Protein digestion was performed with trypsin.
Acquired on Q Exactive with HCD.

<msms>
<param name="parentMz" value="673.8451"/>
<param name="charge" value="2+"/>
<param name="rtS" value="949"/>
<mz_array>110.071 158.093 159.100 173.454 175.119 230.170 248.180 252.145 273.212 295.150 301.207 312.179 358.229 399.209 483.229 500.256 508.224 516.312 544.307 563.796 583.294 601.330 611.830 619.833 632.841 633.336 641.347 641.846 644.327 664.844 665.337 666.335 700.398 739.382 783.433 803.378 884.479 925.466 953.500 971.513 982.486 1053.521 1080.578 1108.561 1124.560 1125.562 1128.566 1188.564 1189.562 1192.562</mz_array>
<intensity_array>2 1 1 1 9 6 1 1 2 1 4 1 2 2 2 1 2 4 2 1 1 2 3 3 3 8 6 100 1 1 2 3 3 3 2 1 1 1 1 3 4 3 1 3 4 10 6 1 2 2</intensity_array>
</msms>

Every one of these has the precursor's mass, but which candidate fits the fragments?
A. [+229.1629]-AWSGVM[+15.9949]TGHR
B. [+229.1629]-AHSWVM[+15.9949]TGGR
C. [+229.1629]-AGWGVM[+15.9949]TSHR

(C)
How many b and y ions match? 3 for A, 2 for B and 10 for C.

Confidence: very strong, 99%
Peaks accounted for:
- 175.119: y(1)
- 312.179: y(2)
- 399.209: y(3)
- 500.256: y(4)
- 803.378: y(7)
- 301.207: b(1)
- 358.229: b(2)
- 544.307: b(3)
- 601.330: b(4)
- 700.398: b(5)
- 158.093: y(1)-NH3
- 295.150: y(2)-NH3
- 483.229: y(4)-NH3
- 583.294: y(5)-CH4SO
- 739.382: y(7)-CH4SO
- 925.466: y(8)-CH4SO
- 982.486: y(9)-CH4SO
- 783.433: b(6)-CH4SO
- 884.479: b(7)-CH4SO
- 971.513: b(8)-CH4SO
- 273.212: a(1)
- 516.312: a(3)
- 641.846: parent-CH4SO^2+
- 664.844: parent-H2O^2+
- 665.337: parent-NH3^2+
- 110.071: imm H
- 230.170: tag ion